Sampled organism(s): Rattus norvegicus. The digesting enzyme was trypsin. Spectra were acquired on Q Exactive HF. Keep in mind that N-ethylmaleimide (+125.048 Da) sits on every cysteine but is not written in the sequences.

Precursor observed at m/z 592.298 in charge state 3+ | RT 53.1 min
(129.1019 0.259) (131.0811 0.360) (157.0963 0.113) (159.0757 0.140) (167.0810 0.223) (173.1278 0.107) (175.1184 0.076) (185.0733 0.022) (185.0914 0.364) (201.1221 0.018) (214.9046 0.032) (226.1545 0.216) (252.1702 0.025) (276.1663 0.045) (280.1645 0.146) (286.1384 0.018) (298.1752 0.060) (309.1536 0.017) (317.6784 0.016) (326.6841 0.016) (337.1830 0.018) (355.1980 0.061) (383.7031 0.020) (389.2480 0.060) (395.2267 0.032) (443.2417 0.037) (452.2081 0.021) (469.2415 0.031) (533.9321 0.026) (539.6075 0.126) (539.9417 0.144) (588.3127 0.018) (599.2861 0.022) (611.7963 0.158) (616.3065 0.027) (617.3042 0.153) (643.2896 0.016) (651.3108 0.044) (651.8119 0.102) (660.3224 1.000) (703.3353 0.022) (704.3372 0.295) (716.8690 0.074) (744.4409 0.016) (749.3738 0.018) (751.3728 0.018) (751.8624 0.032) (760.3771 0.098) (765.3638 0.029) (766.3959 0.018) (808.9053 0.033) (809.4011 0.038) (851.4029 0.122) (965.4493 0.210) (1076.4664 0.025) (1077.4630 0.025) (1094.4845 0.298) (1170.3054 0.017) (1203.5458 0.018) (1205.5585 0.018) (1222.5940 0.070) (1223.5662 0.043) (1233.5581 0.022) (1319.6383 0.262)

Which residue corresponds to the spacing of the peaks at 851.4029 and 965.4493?
The separation is 114.0464, consistent with asparagine (N) at residue mass 114.0429.

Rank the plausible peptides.
SAPSIPKENFSCLTR
Estimated probability: 99%
Also possible: none

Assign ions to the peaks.
660.32 (y10++); 185.09 (internal PS); 131.08 (a2+); 1094.48 (y8+); 704.34 (y5+); 1319.64 (y10+); 167.08 (internal PS-H2O); 226.15 (internal PK); 965.45 (y7+); 611.80 (y9++); 617.30 (y4+); 280.16 (internal PSI-H2O); 539.94 (y13+++ isotope); 159.08 (b2+); 539.61 (y13+++); 851.40 (y6+); 157.10 (internal PS-CO); 173.13 (internal SI-CO); 651.81 (y10-NH3++); 760.38 (y12++); 175.12 (y1+); 716.87 (y11++); 1222.59 (y9+); 355.20 (internal PKE); 389.25 (y3+); 298.18 (internal PSI); 276.17 (y2+); 651.31 (y10-H2O++); 809.40 (y13++ isotope); 808.91 (y13++); 751.86 (y12-NH3++); 395.23 (internal PSIP); 469.24 (internal PKEN); 616.31 (internal PKENF); 1077.46 (y8-NH3+); 1076.47 (y8-H2O+); 703.34 (internal PKENFS); 751.37 (y12-H2O++); 1205.56 (y9-NH3+); 337.18 (internal PKE-H2O); 201.12 (internal SI); 309.15 (y4++)